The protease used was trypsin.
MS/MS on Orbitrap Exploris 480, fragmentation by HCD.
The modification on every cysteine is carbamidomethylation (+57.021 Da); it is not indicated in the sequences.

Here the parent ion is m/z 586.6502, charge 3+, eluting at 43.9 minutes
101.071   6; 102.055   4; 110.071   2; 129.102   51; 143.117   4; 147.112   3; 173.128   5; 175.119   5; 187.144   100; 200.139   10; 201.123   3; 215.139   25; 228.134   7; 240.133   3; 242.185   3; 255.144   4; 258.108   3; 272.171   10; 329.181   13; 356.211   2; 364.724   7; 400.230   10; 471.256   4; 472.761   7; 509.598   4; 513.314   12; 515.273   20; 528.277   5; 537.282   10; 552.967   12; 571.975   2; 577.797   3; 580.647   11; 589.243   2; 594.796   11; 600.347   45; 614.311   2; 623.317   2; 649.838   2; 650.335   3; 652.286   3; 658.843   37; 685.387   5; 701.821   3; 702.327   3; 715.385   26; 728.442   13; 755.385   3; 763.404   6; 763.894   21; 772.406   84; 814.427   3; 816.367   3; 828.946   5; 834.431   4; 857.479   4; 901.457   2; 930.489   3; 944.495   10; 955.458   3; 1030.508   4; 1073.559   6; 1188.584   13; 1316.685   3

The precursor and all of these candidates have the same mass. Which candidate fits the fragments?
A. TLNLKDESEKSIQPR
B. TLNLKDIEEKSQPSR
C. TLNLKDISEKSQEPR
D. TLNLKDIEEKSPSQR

A, peptide TLNLKDESEKSIQPR. Matched b and y ions by option: 25 for A, 13 for B, 14 for C and 13 for D.

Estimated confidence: almost certain
Interpreted peaks: imm(Q) (101.071); imm(E) (102.055); int SI-CO (173.128); y1 (175.119); a2 (187.144); int LN-CO (200.139); int SI (201.123); b2 (215.139); int LN (228.134); int LK (242.185); y2-NH3 (255.144); y2 (272.171); b3 (329.181); y6-NH3++ (356.211); y6++ (364.724); y3 (400.230); int NLKD (471.256); y8++ (472.761); y4 (513.314); y13+++ (515.273); y9-H2O++ (528.277); y9++ (537.282); y14+++ (552.967); p-H2O+++ (580.647); y10++ (594.796); y5 (600.347); b11-H2O++ (614.311); b11++ (623.317); y11-H2O++ (649.838); y11-NH3++ (650.335); y11++ (658.843); b6 (685.387); y12++ (715.385); y6 (728.442); y13-H2O++ (763.404); y13-NH3++ (763.894); y13++ (772.406); b7 (814.427); y14++ (828.946); y7 (857.479); b8 (901.457); b9 (1030.508); y9 (1073.559); y10 (1188.584); y11 (1316.685)